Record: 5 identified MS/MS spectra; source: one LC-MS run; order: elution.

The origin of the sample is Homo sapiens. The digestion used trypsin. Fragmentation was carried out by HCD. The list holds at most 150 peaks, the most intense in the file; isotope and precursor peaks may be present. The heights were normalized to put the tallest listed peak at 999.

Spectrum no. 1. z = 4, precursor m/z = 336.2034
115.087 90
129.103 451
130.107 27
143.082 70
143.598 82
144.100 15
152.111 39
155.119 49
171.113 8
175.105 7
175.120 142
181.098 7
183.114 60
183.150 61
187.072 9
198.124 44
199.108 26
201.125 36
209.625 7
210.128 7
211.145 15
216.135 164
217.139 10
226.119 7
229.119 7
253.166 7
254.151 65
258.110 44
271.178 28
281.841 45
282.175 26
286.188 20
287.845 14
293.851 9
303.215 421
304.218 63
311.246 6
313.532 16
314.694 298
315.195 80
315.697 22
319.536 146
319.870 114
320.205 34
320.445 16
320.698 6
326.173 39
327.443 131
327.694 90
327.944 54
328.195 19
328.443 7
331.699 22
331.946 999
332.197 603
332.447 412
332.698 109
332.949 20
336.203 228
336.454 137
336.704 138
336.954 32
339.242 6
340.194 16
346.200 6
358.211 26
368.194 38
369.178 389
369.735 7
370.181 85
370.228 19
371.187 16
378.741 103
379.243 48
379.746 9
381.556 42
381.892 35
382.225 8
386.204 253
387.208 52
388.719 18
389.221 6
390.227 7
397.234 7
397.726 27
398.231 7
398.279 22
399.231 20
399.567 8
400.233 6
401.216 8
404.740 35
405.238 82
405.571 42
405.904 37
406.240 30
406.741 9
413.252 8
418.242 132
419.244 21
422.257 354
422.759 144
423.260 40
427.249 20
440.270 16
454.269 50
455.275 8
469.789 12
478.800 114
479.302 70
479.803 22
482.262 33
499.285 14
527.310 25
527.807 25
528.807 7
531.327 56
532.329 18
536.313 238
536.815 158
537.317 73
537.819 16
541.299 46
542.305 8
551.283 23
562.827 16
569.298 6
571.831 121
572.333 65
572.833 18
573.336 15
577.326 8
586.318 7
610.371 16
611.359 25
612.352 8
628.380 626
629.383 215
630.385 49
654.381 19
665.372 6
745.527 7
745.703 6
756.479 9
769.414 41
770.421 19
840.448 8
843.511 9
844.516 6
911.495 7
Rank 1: KAADLSKPIDKR
Est. probability: 99%
Calculated monoisotopic mass: 1340.7776 Da
Backbone bonds with an ion: 11 of 11
Peak identities:
115.087 int AA-CO
143.082 int AA
143.598 y2-NH3++
144.100 y2-NH3++ 13C
152.111 y2++
175.120 y1
183.114 b2-NH3
183.150 int PI-CO
187.072 int AD
198.124 int SK-H2O
201.125 int LS
209.625 y3++
211.145 int PI
216.135 int SK
217.139 int SK 13C
229.119 int DL
253.166 b3-H2O
254.151 b3-NH3
258.110 int AAD
271.178 b3
281.841 y7+++
282.175 y7+++ 13C
286.188 y2-NH3
303.215 y2
304.218 y2 13C
314.694 y5++
315.195 y5++ 13C
315.697 y5++ 13C2
319.536 y8+++
319.870 y8+++ 13C
320.205 y8+++ 13C2
326.173 int PID
331.699 prec-H2O++++
331.946 prec-NH3++++
332.197 prec-NH3++++ 13C
332.447 prec-NH3++++ 13C2
332.698 prec-NH3++++ 13C3
336.203 prec++++
336.454 prec++++ 13C
336.704 prec++++ 13C2
336.954 prec++++ 13C3
339.242 int KPI
358.211 a4
368.194 b4-H2O
369.178 b4-NH3
369.735 y6-H2O++
370.181 b4-NH3 13C
370.228 y6-NH3++
371.187 b4-NH3 13C2
378.741 y6++
379.243 y6++ 13C
379.746 y6++ 13C2
381.556 y10+++
381.892 y10+++ 13C
382.225 y10+++ 13C2
386.204 b4
387.208 b4 13C
397.234 b8-H2O++
397.726 b8-NH3++
398.231 b8-NH3++ 13C
400.233 y3-H2O
401.216 y3-NH3
405.238 y11+++
405.571 y11+++ 13C
405.904 y11+++ 13C2
406.240 y11+++ 13C3
413.252 y7-H2O++
418.242 y3
419.244 y3 13C
422.257 y7++
422.759 y7++ 13C
423.260 y7++ 13C2
454.269 b9-NH3++
478.800 y8++
479.302 y8++ 13C
479.803 y8++ 13C2
482.262 b5-NH3
499.285 b5
527.310 y9-H2O++
527.807 y9-H2O++ 13C
531.327 y4
532.329 y4 13C
536.313 y9++
536.815 y9++ 13C
537.317 y9++ 13C2
537.819 y9++ 13C3
562.827 y10-H2O++
569.298 b6-NH3
571.831 y10++
572.333 y10++ 13C
572.833 y10++ 13C2
573.336 y10++ 13C3
586.318 b6
610.371 y5-H2O
611.359 y5-NH3
628.380 y5
629.383 y5 13C
630.385 y5 13C2
756.479 y6
843.511 y7
844.516 y7 13C

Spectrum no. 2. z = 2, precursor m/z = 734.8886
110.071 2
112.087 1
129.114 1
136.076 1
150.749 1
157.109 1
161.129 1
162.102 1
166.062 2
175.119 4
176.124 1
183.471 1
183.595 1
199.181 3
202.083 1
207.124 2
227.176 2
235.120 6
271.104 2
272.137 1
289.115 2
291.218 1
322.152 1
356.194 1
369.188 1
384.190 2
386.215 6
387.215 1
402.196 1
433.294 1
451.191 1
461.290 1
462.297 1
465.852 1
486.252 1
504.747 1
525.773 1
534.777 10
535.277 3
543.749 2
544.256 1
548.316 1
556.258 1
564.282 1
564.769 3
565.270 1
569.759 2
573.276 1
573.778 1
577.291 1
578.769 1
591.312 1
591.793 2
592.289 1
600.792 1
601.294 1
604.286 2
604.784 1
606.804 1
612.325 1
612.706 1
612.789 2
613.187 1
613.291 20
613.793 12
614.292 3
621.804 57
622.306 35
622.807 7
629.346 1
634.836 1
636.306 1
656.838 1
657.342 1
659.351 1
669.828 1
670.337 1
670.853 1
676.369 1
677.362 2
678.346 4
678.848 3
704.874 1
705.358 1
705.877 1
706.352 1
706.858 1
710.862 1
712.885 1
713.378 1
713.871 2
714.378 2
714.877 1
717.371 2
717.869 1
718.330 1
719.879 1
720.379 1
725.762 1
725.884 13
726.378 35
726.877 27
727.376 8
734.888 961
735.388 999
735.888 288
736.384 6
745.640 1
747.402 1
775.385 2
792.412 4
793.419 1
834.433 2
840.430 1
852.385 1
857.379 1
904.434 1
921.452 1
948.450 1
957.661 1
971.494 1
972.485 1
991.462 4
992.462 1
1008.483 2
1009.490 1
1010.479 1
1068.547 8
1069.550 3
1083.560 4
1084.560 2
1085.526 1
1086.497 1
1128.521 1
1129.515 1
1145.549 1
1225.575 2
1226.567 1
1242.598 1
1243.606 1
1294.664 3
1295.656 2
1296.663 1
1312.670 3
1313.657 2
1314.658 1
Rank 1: LLPHSEYSRPNR
Est. probability: 99%
Calculated monoisotopic mass: 1467.7583 Da
Backbone bonds with an ion: 9 of 11
Peak identities:
110.071 Imm-H
112.087 Imm-R-NH3
129.114 Imm-R
136.076 Imm-Y
157.109 y1-H2O
175.119 y1
176.124 y1 13C
199.181 a2
207.124 int PH-CO
227.176 b2
235.120 int PH
272.137 y2-NH3
322.152 int PHS
369.188 y3-NH3
386.215 y3
387.215 y3 13C
433.294 a4
451.191 int PHSE
461.290 b4
504.747 y8++
548.316 b5
564.769 y9-NH3++
565.270 y9-NH3++ 13C
573.276 y9++
573.778 y9++ 13C
612.325 y5-NH3
613.291 y10-NH3++
613.793 y10-NH3++ 13C
614.292 y10-NH3++ 13C2
621.804 y10++
622.306 y10++ 13C
622.807 y10++ 13C2
629.346 y5
659.351 b6-H2O
669.828 y11-NH3++
677.362 b6
678.346 y11++
678.848 y11++ 13C
725.884 prec-H2O++
726.378 prec-NH3++
726.877 prec-NH3++ 13C
727.376 prec-NH3++ 13C2
734.888 prec++
735.388 prec++ 13C
735.888 prec++ 13C2
736.384 prec++ 13C3
775.385 y6-NH3
792.412 y6
793.419 y6 13C
840.430 b7
904.434 y7-NH3
921.452 y7
991.462 y8-NH3
992.462 y8-NH3 13C
1008.483 y8
1009.490 y8 13C
1083.560 b9
1084.560 b9 13C
1128.521 y9-NH3
1129.515 y9-NH3 13C
1145.549 y9
1225.575 y10-NH3
1242.598 y10
1243.606 y10 13C
1294.664 b11

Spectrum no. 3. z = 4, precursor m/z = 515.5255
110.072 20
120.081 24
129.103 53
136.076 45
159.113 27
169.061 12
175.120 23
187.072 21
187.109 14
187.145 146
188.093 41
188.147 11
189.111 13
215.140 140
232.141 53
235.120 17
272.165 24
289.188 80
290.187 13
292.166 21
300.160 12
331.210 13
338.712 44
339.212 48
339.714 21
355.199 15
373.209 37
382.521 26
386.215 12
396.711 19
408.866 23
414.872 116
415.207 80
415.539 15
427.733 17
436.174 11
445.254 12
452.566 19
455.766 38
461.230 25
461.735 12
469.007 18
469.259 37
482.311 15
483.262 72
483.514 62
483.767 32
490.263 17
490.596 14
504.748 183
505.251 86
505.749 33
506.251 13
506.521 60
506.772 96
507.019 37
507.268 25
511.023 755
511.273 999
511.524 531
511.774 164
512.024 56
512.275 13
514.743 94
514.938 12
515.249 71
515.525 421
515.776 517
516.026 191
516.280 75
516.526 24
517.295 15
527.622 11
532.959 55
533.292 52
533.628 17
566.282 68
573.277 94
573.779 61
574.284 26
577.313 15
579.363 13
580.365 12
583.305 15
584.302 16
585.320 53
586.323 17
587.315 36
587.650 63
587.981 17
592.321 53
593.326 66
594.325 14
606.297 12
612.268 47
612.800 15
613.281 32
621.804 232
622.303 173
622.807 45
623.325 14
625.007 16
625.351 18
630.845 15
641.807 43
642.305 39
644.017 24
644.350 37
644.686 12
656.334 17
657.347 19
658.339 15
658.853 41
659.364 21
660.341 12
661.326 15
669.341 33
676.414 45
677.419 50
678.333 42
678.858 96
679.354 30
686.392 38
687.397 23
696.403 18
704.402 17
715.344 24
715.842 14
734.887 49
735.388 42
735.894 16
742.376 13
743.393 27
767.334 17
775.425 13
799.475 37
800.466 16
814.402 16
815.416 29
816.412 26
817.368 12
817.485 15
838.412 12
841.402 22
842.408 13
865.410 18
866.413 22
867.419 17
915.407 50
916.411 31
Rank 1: EGLYKLLPHSEYSRPNR
Est. probability: 99%
Calculated monoisotopic mass: 2058.0647 Da
Backbone bonds with an ion: 13 of 16
Peak identities:
110.072 Imm-H
136.076 Imm-Y
169.061 b2-H2O
175.120 y1
187.072 b2
235.120 int PH
272.165 a3
292.166 int YK
300.160 b3
382.521 y9+++
386.215 y3
396.711 y6++
414.872 y10+++
415.207 y10+++ 13C
415.539 y10+++ 13C2
452.566 y11+++
461.230 y7++
461.735 y7++ 13C
469.007 y15++++
469.259 y15++++ 13C
483.262 y16++++
483.514 y16++++ 13C
483.767 y16++++ 13C2
490.263 y12+++
490.596 y12+++ 13C
504.748 y8++
505.251 y8++ 13C
505.749 y8++ 13C2
506.251 y8++ 13C3
511.023 prec-H2O++++
511.273 prec-NH3++++
511.524 prec-NH3++++ 13C
511.774 prec-NH3++++ 13C2
512.024 prec-NH3++++ 13C3
515.525 prec++++
515.776 prec++++ 13C
516.026 prec++++ 13C2
516.280 prec++++ 13C3
517.295 b9-H2O++
532.959 y13+++
533.292 y13+++ 13C
533.628 y13+++ 13C2
573.277 y9++
573.779 y9++ 13C
574.284 y9++ 13C2
587.315 y14+++
587.650 y14+++ 13C
587.981 y14+++ 13C2
612.800 y10-H2O++
621.804 y10++
622.303 y10++ 13C
622.807 y10++ 13C2
625.007 y15+++
644.017 y16+++
644.350 y16+++ 13C
644.686 y16+++ 13C2
669.341 y11-H2O++
686.392 b6-H2O
687.397 b6-H2O 13C
704.402 b6
734.887 y12++
735.388 y12++ 13C
735.894 y12++ 13C2
799.475 b7-H2O
800.466 b7-NH3
817.485 b7

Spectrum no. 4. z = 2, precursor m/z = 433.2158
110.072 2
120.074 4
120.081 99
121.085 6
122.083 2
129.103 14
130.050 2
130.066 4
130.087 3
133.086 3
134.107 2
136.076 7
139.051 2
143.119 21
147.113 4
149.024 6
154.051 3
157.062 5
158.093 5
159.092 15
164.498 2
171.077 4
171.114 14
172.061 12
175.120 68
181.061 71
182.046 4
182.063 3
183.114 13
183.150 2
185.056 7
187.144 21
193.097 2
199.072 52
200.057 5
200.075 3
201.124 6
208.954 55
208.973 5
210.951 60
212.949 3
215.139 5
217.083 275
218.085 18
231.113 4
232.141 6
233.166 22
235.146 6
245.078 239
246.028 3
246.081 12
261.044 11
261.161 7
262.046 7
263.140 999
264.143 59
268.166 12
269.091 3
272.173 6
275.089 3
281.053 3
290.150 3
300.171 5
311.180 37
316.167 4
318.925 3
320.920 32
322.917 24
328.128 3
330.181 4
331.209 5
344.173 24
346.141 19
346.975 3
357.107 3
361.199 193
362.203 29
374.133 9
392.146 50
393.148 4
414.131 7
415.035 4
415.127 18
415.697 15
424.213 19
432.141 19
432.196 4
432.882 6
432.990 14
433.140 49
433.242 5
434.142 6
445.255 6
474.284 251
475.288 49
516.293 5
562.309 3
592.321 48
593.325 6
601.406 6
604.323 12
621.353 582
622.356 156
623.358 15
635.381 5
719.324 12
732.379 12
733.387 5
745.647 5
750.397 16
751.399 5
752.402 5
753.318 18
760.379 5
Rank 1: DEFLWR
Est. probability: 99%
Calculated monoisotopic mass: 864.4130 Da
Backbone bonds with an ion: 5 of 5
Peak identities:
120.081 Imm-F
121.085 Imm-F 13C
158.093 y1-NH3
159.092 Imm-W
175.120 y1
217.083 a2
218.085 a2 13C
233.166 int FL-CO
245.078 b2
246.081 b2 13C
261.161 int FL
300.171 int LW
311.180 y4++
344.173 y2-NH3
361.199 y2
362.203 y2 13C
374.133 b3-H2O
392.146 b3
393.148 b3 13C
424.213 prec-H2O++
474.284 y3
475.288 y3 13C
604.323 y4-NH3
621.353 y4
622.356 y4 13C
623.358 y4 13C2
732.379 y5-H2O
733.387 y5-H2O 13C
750.397 y5
751.399 y5 13C
752.402 y5 13C2

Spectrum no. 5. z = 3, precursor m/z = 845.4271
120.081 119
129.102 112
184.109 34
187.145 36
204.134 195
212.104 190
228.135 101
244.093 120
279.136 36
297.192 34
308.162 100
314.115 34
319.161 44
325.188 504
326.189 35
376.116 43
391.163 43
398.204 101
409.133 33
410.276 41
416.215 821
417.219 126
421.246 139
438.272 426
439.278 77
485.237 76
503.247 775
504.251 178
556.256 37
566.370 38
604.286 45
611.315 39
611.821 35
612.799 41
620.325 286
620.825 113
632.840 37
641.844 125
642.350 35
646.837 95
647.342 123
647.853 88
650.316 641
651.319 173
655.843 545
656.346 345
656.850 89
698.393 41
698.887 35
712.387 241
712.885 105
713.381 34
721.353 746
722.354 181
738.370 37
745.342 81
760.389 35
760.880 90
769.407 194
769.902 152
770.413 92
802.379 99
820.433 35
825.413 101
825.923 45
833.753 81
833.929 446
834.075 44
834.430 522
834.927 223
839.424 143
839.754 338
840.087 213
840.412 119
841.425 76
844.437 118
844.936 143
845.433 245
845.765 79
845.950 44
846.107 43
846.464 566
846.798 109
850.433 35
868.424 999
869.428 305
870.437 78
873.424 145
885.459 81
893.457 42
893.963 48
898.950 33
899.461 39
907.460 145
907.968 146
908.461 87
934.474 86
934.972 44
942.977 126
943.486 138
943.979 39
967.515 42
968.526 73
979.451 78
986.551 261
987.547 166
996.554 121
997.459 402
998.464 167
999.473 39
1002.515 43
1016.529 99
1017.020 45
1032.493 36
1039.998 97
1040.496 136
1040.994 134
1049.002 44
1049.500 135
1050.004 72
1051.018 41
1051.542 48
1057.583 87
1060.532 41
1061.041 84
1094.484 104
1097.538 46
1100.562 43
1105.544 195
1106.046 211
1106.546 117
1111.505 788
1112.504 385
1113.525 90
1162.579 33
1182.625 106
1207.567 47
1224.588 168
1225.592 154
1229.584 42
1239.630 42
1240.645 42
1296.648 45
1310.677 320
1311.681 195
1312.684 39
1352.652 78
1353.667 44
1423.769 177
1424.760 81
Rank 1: [+43.0058]-N[+0.9840]PLLKWTVGEGALNEFAFSPDGK
Est. probability: 90%
Alternatives: N[+0.9840]PLLK[+43.0058]WTVGEGALNEFAFSPDGK (confidence 10%)
The fragments leave the site open.
Calculated monoisotopic mass: 2533.2489 Da
Backbone bonds with an ion: 13 of 22
Peak identities (best match):
120.081 Imm-F
129.102 y1-H2O
204.134 y2
228.135 int LN
244.093 int NE
319.161 y3
391.163 int NEF
398.204 y4-H2O
416.215 y4
417.219 y4 13C
485.237 y5-H2O
503.247 y5
504.251 int LNEF
556.256 y10++
604.286 y11-NH3++
611.315 b11-H2O++
611.821 b11-H2O++ 13C
612.799 y11++
620.325 b11++
620.825 b11++ 13C
646.837 b12-H2O++
647.342 b12-H2O++ 13C
650.316 y6
651.319 y6 13C
655.843 b12++
656.346 b12++ 13C
656.850 b12++ 13C2
712.387 b13++
712.885 b13++ 13C
713.381 b13++ 13C2
721.353 y7
722.354 y7 13C
760.389 b14-H2O++
769.407 b14++
769.902 b14++ 13C
825.413 b15-NH3++
833.929 b15++
834.430 b15++ 13C
834.927 b15++ 13C2
839.424 prec-H2O+++
839.754 prec-NH3+++
840.087 prec-NH3+++ 13C
868.424 y8
869.428 y8 13C
870.437 y8 13C2
907.460 b16++
907.968 b16++ 13C
934.474 b17-NH3++
934.972 b17-NH3++ 13C
942.977 b17++
943.486 b17++ 13C
979.451 y9-H2O
996.554 b8
997.459 y9
998.464 y9 13C
999.473 y9 13C2
1016.529 b18++
1094.484 y10-NH3
1111.505 y10
1112.504 y10 13C
1182.625 b10
1207.567 y11-NH3
1224.588 y11
1225.592 y11 13C
1239.630 b11
1310.677 b12
1311.681 b12 13C
1312.684 b12 13C2
1352.652 y13
1353.667 y13 13C
1423.769 b13
1424.760 b13 13C